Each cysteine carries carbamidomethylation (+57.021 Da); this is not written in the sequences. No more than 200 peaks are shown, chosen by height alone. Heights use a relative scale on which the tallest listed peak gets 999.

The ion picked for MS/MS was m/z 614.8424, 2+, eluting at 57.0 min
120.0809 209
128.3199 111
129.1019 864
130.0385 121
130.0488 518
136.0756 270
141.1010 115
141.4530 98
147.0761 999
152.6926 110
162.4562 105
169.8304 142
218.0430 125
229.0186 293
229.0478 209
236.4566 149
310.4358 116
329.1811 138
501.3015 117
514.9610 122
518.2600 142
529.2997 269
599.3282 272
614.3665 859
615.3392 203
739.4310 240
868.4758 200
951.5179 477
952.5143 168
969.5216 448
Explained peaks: 147.08 y1 +Q, 529.30 b5, 739.43 b7 +PL, 868.48 b8 +E, 969.52 b9 +T, 130.05 y1-NH3, 951.52 b9-H2O, 501.30 a5, 952.51 b9-H2O 13C
Peptide: KIEGTPLETIQ
Assignment confidence: 99%
Mods: none | Molecular formula: C54H93N13O19 | Calculated mass: 1227.6711 Da | Explained intensity: 42% | Backbone bonds with an ion: 5 of 10 | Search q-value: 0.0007 | Protein's organism: Homo sapiens | Neutral mass: 1227.670 Da | Residues whose order the peaks leave open: K1-T5, P6-L7

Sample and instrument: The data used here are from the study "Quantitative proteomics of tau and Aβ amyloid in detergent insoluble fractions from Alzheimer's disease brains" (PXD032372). The origin of the sample is Homo sapiens. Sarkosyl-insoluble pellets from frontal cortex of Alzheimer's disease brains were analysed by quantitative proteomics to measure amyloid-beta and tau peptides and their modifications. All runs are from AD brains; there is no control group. The enzyme used for digestion was Lys-N. Acquisition: HCD on Orbitrap Eclipse.